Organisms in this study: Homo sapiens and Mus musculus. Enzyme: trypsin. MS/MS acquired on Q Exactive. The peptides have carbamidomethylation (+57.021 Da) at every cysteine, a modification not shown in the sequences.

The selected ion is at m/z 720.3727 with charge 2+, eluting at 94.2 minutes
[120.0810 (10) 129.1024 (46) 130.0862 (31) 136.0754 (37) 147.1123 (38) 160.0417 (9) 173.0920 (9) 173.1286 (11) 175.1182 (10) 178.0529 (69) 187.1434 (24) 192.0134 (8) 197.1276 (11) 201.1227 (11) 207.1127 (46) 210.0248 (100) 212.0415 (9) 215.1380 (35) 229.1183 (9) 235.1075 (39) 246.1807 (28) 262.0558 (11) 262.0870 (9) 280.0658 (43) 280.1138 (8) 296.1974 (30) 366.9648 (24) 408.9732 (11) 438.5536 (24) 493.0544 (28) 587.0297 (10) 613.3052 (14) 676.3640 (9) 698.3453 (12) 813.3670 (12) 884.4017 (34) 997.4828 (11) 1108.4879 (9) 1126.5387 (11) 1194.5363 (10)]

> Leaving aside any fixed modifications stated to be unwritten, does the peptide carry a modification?
No, nothing to report.

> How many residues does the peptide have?
The peptide has 13 residues.

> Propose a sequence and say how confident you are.
- LTVELADHDAEVK, 0.99

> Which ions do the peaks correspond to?
129.10 [y1-H2O], 147.11 [y1], 215.14 [b2], 884.40 [y8], 130.09 [y1-NH3], 296.20 [b3-H2O], 246.18 [y2], 187.14 [a2], 613.31 [y11^2], 813.37 [y7], 698.35 [y6], 197.13 [b2-H2O], 997.48 [y9], 1126.54 [y10]

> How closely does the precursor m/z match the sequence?
Theoretical m/z = 720.3725, thus error = +0.3 ppm.